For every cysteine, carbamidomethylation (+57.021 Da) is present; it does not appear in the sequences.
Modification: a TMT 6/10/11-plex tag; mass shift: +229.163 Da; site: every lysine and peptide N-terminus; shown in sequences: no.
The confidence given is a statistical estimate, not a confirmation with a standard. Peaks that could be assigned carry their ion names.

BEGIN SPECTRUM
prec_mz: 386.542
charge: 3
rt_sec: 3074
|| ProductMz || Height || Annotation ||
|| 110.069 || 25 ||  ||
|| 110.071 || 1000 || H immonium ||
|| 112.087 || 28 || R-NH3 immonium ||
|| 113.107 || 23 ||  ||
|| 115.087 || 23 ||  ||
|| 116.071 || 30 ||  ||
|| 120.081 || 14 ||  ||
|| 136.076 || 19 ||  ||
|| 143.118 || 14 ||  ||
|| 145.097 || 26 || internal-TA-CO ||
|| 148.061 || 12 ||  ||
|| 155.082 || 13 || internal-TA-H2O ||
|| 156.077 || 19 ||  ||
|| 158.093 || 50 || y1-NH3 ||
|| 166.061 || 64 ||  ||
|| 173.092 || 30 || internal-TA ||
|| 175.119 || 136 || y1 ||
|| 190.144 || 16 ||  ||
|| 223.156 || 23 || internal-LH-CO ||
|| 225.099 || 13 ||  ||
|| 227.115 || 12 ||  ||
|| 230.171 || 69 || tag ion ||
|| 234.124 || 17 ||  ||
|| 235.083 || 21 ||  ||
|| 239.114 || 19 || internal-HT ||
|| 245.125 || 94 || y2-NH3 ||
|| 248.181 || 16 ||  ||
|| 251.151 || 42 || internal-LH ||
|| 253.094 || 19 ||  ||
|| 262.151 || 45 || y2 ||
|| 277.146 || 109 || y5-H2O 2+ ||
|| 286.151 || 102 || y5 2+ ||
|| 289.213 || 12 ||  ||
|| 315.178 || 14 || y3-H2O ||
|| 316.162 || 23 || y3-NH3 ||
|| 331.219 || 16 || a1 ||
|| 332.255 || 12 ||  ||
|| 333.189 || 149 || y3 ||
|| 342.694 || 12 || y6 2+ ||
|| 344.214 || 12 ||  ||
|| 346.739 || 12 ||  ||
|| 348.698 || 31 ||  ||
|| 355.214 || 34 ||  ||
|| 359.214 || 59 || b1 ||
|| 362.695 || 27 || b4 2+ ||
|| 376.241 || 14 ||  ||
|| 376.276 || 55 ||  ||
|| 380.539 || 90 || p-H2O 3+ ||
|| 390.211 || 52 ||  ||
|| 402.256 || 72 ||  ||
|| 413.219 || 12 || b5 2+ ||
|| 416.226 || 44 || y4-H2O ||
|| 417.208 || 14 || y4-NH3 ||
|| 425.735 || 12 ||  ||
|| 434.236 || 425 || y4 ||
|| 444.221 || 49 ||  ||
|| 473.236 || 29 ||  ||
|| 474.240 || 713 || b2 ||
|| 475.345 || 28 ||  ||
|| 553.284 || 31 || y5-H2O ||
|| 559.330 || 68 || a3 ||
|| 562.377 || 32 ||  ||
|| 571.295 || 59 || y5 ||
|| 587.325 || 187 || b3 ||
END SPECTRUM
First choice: EDLHTASR (confidence 0.99)
Mods: only the fixed ones; Calculated mass: 1156.6039 Da; Share of listed intensity explained: 82%; Bond coverage: 7 of 7; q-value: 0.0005; Species: Synechococcus elongatus; Measured neutral mass: 1156.604 Da; Residues whose order the peaks leave open: none

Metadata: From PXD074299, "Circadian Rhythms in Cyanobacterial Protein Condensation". The biological source of the sample is Synechococcus elongatus PCC 7942 = FACHB-805. Conditions of this sample: strain: PCC 7942; time: dawn; extract: insoluble pellet fraction. Enzyme used for proteolysis: trypsin. Instrument = Orbitrap Fusion Lumos; fragmentation = HCD.